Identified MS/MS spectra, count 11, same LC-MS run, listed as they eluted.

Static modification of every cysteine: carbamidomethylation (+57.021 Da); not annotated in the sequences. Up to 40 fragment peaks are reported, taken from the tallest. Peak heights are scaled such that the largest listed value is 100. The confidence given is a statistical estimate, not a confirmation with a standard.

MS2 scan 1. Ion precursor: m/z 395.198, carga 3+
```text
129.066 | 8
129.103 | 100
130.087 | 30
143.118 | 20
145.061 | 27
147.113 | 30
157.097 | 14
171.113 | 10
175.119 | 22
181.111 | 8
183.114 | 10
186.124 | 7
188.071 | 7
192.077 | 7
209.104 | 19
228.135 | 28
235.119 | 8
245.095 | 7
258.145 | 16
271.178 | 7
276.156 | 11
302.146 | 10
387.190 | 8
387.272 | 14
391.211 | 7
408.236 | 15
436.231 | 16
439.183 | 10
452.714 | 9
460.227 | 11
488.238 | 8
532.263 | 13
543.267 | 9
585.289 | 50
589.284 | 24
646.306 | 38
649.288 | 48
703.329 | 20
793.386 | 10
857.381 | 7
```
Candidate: VGAVAHPM[Oxidation]EEK
P(correct): 99%
Mods: oxidation on M8; Explained intensity: 60%; Bonds covered: 6 of 10; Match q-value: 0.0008; Precursor neutral mass: 1182.572 Da
Annotation:
```text
129.066 | 8 internal GA
129.103 | 100 a2
130.087 | 30 y1-NH3
143.118 | 20 internal AV-CO
145.061 | 27 ?
147.113 | 30 y1
157.097 | 14 b2
171.113 | 10 internal AV
175.119 | 22 ?
181.111 | 8 ?
183.114 | 10 ?
186.124 | 7 ?
188.071 | 7 ?
192.077 | 7 ?
209.104 | 19 internal AH
228.135 | 28 b3
235.119 | 8 internal HP
245.095 | 7 internal PM[Oxidation]
258.145 | 16 y2-H2O
271.178 | 7 ?
276.156 | 11 y2
302.146 | 10 ?
387.190 | 8 y3-H2O
387.272 | 14 ?
391.211 | 7 ?
408.236 | 15 ?
436.231 | 16 ?
439.183 | 10 ?
452.714 | 9 ?
460.227 | 11 ?
488.238 | 8 y4-CH4SO
532.263 | 13 ?
543.267 | 9 ?
585.289 | 50 y5-CH4SO
589.284 | 24 ?
646.306 | 38 ?
649.288 | 48 y5
703.329 | 20 ?
793.386 | 10 y7-CH4SO
857.381 | 7 y7
```

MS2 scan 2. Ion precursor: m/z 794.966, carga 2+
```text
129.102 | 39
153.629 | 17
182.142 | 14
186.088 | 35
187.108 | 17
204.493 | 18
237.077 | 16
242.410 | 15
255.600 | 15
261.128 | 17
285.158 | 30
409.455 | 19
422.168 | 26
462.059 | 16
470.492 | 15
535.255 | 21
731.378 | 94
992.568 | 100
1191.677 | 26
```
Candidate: GQVLAKPGSITPHRK
P(correct): 90%
Mods: none; Explained intensity: 42%; Bonds covered: 4 of 14; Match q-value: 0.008; Precursor neutral mass: 1587.917 Da
Annotation:
```text
129.102 | 39 y1-H2O
153.629 | 17 ?
182.142 | 14 ?
186.088 | 35 b2
187.108 | 17 ?
204.493 | 18 ?
237.077 | 16 ?
242.410 | 15 ?
255.600 | 15 ?
261.128 | 17 ?
285.158 | 30 b3
409.455 | 19 ?
422.168 | 26 ?
462.059 | 16 ?
470.492 | 15 ?
535.255 | 21 ?
731.378 | 94 ?
992.568 | 100 y9
1191.677 | 26 y11
```

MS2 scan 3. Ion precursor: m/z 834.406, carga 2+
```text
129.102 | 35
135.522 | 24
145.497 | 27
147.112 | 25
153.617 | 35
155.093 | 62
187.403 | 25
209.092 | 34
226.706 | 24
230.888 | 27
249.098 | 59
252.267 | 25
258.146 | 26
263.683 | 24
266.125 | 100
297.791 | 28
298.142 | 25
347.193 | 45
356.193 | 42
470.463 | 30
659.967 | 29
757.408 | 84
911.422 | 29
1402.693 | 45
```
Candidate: HQAMEEGKPEAIAEK
P(correct): 90%
Mods: none; Explained intensity: 49%; Bonds covered: 4 of 14; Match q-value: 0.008; Precursor neutral mass: 1666.797 Da
Annotation:
```text
129.102 | 35 y1-H2O
135.522 | 24 ?
145.497 | 27 ?
147.112 | 25 y1
153.617 | 35 ?
155.093 | 62 ?
187.403 | 25 ?
209.092 | 34 ?
226.706 | 24 ?
230.888 | 27 ?
249.098 | 59 b2-NH3
252.267 | 25 ?
258.146 | 26 y2-H2O
263.683 | 24 ?
266.125 | 100 b2
297.791 | 28 ?
298.142 | 25 internal PEA
347.193 | 45 y3
356.193 | 42 ?
470.463 | 30 ?
659.967 | 29 ?
757.408 | 84 y7
911.422 | 29 ?
1402.693 | 45 y13
```

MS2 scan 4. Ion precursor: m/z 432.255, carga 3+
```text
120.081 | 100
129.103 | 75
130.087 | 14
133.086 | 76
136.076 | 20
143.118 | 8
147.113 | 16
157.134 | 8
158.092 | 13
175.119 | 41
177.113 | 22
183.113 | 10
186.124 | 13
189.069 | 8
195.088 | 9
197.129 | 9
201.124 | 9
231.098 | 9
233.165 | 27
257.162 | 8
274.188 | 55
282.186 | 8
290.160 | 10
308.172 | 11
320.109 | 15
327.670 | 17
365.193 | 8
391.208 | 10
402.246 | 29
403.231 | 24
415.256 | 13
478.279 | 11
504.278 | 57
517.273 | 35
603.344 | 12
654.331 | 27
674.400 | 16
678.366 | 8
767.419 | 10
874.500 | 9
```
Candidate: IGIHGLTVTEVR
P(correct): 98%
Mods: none; Explained intensity: 33%; Bonds covered: 7 of 11; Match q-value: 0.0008; Precursor neutral mass: 1293.743 Da
Annotation:
```text
120.081 | 100 ?
129.103 | 75 ?
130.087 | 14 ?
133.086 | 76 ?
136.076 | 20 ?
143.118 | 8 a2
147.113 | 16 ?
157.134 | 8 ?
158.092 | 13 y1-NH3
175.119 | 41 y1
177.113 | 22 ?
183.113 | 10 ?
186.124 | 13 ?
189.069 | 8 ?
195.088 | 9 ?
197.129 | 9 ?
201.124 | 9 ?
231.098 | 9 ?
233.165 | 27 ?
257.162 | 8 y2-NH3
274.188 | 55 y2
282.186 | 8 ?
290.160 | 10 ?
308.172 | 11 internal GIH
320.109 | 15 ?
327.670 | 17 ?
365.193 | 8 internal GIHG
391.208 | 10 ?
402.246 | 29 ?
403.231 | 24 y3
415.256 | 13 internal LTVT
478.279 | 11 b5
504.278 | 57 y4
517.273 | 35 ?
603.344 | 12 y5
654.331 | 27 ?
674.400 | 16 b7-H2O
678.366 | 8 ?
767.419 | 10 ?
874.500 | 9 y8
```

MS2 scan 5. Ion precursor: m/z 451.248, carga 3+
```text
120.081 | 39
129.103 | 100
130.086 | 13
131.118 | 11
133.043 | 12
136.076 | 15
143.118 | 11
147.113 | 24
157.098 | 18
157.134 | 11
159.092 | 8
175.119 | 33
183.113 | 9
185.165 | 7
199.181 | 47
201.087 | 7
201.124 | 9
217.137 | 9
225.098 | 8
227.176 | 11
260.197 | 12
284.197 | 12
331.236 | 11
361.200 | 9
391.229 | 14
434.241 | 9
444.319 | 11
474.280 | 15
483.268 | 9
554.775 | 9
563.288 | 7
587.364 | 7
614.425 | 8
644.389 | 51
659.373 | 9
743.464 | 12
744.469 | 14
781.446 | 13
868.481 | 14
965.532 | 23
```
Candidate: IICPSHGIIWR
P(correct): 99%
Mods: only the fixed ones; Explained intensity: 45%; Bonds covered: 9 of 10; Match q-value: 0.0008; Precursor neutral mass: 1350.722 Da
Annotation:
```text
120.081 | 39 ?
129.103 | 100 ?
130.086 | 13 ?
131.118 | 11 ?
133.043 | 12 C(cam) immonium
136.076 | 15 ?
143.118 | 11 ?
147.113 | 24 ?
157.098 | 18 ?
157.134 | 11 ?
159.092 | 8 W immonium
175.119 | 33 y1
183.113 | 9 ?
185.165 | 7 ?
199.181 | 47 a2
201.087 | 7 ?
201.124 | 9 ?
217.137 | 9 ?
225.098 | 8 internal SH
227.176 | 11 b2
260.197 | 12 ?
284.197 | 12 internal GII
331.236 | 11 ?
361.200 | 9 y2
391.229 | 14 y6²⁺
434.241 | 9 ?
444.319 | 11 ?
474.280 | 15 y3
483.268 | 9 y8²⁺
554.775 | 9 y9-NH3²⁺
563.288 | 7 y9²⁺
587.364 | 7 y4
614.425 | 8 ?
644.389 | 51 y5
659.373 | 9 ?
743.464 | 12 ?
744.469 | 14 ?
781.446 | 13 y6
868.481 | 14 y7
965.532 | 23 y8
```

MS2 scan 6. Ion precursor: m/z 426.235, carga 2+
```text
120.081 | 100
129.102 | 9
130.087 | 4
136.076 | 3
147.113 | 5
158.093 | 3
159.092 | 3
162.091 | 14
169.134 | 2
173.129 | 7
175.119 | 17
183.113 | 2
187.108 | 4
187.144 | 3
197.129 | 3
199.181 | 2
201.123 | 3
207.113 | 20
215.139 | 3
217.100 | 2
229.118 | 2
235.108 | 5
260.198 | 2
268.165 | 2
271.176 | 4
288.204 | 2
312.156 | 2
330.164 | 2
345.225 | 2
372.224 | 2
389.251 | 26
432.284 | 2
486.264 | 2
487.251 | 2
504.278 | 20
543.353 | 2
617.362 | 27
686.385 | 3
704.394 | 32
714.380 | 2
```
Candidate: FSIDTLR
P(correct): 98%
Mods: none; Explained intensity: 84%; Bonds covered: 6 of 6; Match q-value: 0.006; Precursor neutral mass: 850.455 Da
Annotation:
```text
120.081 | 100 F immonium
129.102 | 9 ?
130.087 | 4 ?
136.076 | 3 ?
147.113 | 5 ?
158.093 | 3 y1-NH3
159.092 | 3 ?
162.091 | 14 ?
169.134 | 2 ?
173.129 | 7 internal SI-CO
175.119 | 17 y1
183.113 | 2 internal SI-H2O
187.108 | 4 ?
187.144 | 3 internal TL-CO
197.129 | 3 internal TL-H2O
199.181 | 2 ?
201.123 | 3 internal SI
207.113 | 20 a2
215.139 | 3 internal TL
217.100 | 2 b2-H2O
229.118 | 2 internal ID
235.108 | 5 b2
260.198 | 2 ?
268.165 | 2 ?
271.176 | 4 y2-NH3
288.204 | 2 y2
312.156 | 2 internal IDT-H2O
330.164 | 2 internal IDT
345.225 | 2 ?
372.224 | 2 y3-NH3
389.251 | 26 y3
432.284 | 2 ?
486.264 | 2 y4-H2O
487.251 | 2 y4-NH3
504.278 | 20 y4
543.353 | 2 ?
617.362 | 27 y5
686.385 | 3 y6-H2O
704.394 | 32 y6
714.380 | 2 ?
```

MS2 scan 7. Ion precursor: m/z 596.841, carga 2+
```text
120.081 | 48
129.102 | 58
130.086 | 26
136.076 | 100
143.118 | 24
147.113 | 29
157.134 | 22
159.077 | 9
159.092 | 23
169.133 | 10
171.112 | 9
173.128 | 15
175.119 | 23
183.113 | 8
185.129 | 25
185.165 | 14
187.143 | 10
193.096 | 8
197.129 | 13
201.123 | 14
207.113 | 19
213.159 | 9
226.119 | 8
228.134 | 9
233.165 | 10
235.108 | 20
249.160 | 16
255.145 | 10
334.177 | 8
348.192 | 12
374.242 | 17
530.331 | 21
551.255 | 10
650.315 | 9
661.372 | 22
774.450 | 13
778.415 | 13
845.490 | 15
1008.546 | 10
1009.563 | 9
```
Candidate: LAYALMGVGAVK
P(correct): 99%
Mods: none; Explained intensity: 61%; Bonds covered: 7 of 11; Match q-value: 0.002; Precursor neutral mass: 1191.667 Da
Annotation:
```text
120.081 | 48 ?
129.102 | 58 y1-H2O
130.086 | 26 y1-NH3
136.076 | 100 Y immonium
143.118 | 24 internal AV-CO
147.113 | 29 y1
157.134 | 22 a2
159.077 | 9 ?
159.092 | 23 ?
169.133 | 10 ?
171.112 | 9 internal AV
173.128 | 15 ?
175.119 | 23 ?
183.113 | 8 ?
185.129 | 25 b2
185.165 | 14 ?
187.143 | 10 ?
193.096 | 8 ?
197.129 | 13 ?
201.123 | 14 ?
207.113 | 19 internal AY-CO
213.159 | 9 ?
226.119 | 8 ?
228.134 | 9 internal VGA
233.165 | 10 ?
235.108 | 20 internal AY
249.160 | 16 ?
255.145 | 10 ?
334.177 | 8 ?
348.192 | 12 b3
374.242 | 17 y4
530.331 | 21 y6
551.255 | 10 ?
650.315 | 9 ?
661.372 | 22 y7
774.450 | 13 y8
778.415 | 13 ?
845.490 | 15 y9
1008.546 | 10 y10
1009.563 | 9 ?
```

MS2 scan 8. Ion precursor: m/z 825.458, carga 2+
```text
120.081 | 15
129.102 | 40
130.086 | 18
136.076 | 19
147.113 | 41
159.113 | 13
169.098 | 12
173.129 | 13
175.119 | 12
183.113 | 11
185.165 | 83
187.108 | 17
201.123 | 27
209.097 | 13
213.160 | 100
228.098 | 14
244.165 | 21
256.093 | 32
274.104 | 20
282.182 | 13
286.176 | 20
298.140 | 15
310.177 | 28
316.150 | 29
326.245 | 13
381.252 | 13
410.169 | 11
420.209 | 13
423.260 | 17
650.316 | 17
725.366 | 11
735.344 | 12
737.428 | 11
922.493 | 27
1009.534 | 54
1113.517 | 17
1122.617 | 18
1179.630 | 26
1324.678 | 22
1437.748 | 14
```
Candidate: VLLSDLSGQSNILYK
P(correct): 99%
Mods: none; Explained intensity: 65%; Bonds covered: 9 of 14; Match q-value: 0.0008; Precursor neutral mass: 1648.901 Da
Annotation:
```text
120.081 | 15 ?
129.102 | 40 y1-H2O
130.086 | 18 y1-NH3
136.076 | 19 Y immonium
147.113 | 41 y1
159.113 | 13 ?
169.098 | 12 ?
173.129 | 13 internal LS-CO
175.119 | 12 ?
183.113 | 11 internal LS-H2O
185.165 | 83 a2
187.108 | 17 ?
201.123 | 27 internal LS
209.097 | 13 ?
213.160 | 100 b2
228.098 | 14 ?
244.165 | 21 ?
256.093 | 32 ?
274.104 | 20 ?
282.182 | 13 ?
286.176 | 20 ?
298.140 | 15 internal LSD-H2O
310.177 | 28 y2
316.150 | 29 internal LSD
326.245 | 13 b3
381.252 | 13 ?
410.169 | 11 ?
420.209 | 13 ?
423.260 | 17 y3
650.316 | 17 ?
725.366 | 11 ?
735.344 | 12 ?
737.428 | 11 y6
922.493 | 27 y8
1009.534 | 54 y9
1113.517 | 17 ?
1122.617 | 18 y10
1179.630 | 26 ?
1324.678 | 22 y12
1437.748 | 14 y13
```

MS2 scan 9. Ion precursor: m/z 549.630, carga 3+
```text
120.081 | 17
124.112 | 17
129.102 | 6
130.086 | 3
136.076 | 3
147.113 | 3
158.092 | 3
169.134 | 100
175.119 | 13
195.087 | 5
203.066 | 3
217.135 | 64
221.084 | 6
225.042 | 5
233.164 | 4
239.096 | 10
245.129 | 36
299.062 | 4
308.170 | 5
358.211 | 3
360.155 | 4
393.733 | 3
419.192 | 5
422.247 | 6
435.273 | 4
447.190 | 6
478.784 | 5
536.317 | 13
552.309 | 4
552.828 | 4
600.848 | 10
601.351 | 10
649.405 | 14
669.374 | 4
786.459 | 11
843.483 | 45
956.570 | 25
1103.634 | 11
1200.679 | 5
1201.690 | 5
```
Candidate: LMSDPFIGHLTFLR
P(correct): 99%
Mods: none; Explained intensity: 66%; Bonds covered: 10 of 13; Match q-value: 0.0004; Precursor neutral mass: 1645.868 Da
Annotation:
```text
120.081 | 17 F immonium
124.112 | 17 ?
129.102 | 6 ?
130.086 | 3 ?
136.076 | 3 ?
147.113 | 3 ?
158.092 | 3 y1-NH3
169.134 | 100 ?
175.119 | 13 y1
195.087 | 5 internal GH
203.066 | 3 internal SD
217.135 | 64 a2
221.084 | 6 ?
225.042 | 5 ?
233.164 | 4 ?
239.096 | 10 ?
245.129 | 36 b2
299.062 | 4 ?
308.170 | 5 internal IGH
358.211 | 3 internal PFI
360.155 | 4 internal DPF
393.733 | 3 y6²⁺
419.192 | 5 a4
422.247 | 6 y7²⁺
435.273 | 4 y3
447.190 | 6 b4
478.784 | 5 y8²⁺
536.317 | 13 y4
552.309 | 4 ?
552.828 | 4 ?
600.848 | 10 y10²⁺
601.351 | 10 y10²⁺ isotope
649.405 | 14 y5
669.374 | 4 ?
786.459 | 11 y6
843.483 | 45 y7
956.570 | 25 y8
1103.634 | 11 y9
1200.679 | 5 y10
1201.690 | 5 y10 isotope
```

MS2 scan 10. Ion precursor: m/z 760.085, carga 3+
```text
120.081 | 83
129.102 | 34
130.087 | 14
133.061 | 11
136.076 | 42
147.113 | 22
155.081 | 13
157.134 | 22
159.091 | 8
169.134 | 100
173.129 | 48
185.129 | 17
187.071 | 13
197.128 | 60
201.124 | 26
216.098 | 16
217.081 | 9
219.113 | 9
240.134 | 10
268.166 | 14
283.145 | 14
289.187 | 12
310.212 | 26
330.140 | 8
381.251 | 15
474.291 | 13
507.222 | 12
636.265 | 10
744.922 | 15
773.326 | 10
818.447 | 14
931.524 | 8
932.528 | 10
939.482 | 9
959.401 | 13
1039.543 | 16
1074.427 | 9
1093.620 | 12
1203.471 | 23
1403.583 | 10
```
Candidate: SLNSQIFPGIQGGPLMHVIAAK
P(correct): 90%
Mods: none; Explained intensity: 35%; Bonds covered: 5 of 21; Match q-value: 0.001; Precursor neutral mass: 2277.233 Da
Annotation:
```text
120.081 | 83 F immonium
129.102 | 34 y1-H2O
130.087 | 14 y1-NH3
133.061 | 11 ?
136.076 | 42 ?
147.113 | 22 y1
155.081 | 13 ?
157.134 | 22 ?
159.091 | 8 ?
169.134 | 100 ?
173.129 | 48 a2
185.129 | 17 ?
187.071 | 13 ?
197.128 | 60 ?
201.124 | 26 b2
216.098 | 16 ?
217.081 | 9 ?
219.113 | 9 ?
240.134 | 10 ?
268.166 | 14 internal PGI
283.145 | 14 ?
289.187 | 12 y3
310.212 | 26 ?
330.140 | 8 internal NSQ
381.251 | 15 ?
474.291 | 13 ?
507.222 | 12 ?
636.265 | 10 ?
744.922 | 15 y15²⁺
773.326 | 10 ?
818.447 | 14 ?
931.524 | 8 ?
932.528 | 10 ?
939.482 | 9 ?
959.401 | 13 ?
1039.543 | 16 ?
1074.427 | 9 ?
1093.620 | 12 y11
1203.471 | 23 ?
1403.583 | 10 ?
```

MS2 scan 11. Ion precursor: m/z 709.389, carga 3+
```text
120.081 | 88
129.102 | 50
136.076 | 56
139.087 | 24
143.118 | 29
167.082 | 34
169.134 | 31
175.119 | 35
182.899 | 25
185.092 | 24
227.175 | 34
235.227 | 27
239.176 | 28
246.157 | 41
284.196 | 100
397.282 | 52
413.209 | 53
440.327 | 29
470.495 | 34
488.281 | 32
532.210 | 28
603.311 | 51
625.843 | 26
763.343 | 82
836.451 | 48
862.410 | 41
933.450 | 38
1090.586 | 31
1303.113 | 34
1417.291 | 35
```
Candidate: GLILIAVPSLDTAVCDLEAR
P(correct): 90%
Mods: only the fixed ones; Explained intensity: 48%; Bonds covered: 9 of 19; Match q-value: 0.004; Precursor neutral mass: 2125.145 Da
Annotation:
```text
120.081 | 88 ?
129.102 | 50 ?
136.076 | 56 ?
139.087 | 24 ?
143.118 | 29 a2
167.082 | 34 internal PS-H2O
169.134 | 31 ?
175.119 | 35 y1
182.899 | 25 ?
185.092 | 24 internal PS
227.175 | 34 internal LI
235.227 | 27 ?
239.176 | 28 ?
246.157 | 41 y2
284.196 | 100 b3
397.282 | 52 b4
413.209 | 53 ?
440.327 | 29 ?
470.495 | 34 ?
488.281 | 32 y4
532.210 | 28 ?
603.311 | 51 y5
625.843 | 26 ?
763.343 | 82 y6
836.451 | 48 ?
862.410 | 41 y7
933.450 | 38 y8
1090.586 | 31 ?
1303.113 | 34 ?
1417.291 | 35 ?
```

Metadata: Cleaved with trypsin. Instrument = Q Exactive; fragmentation = HCD.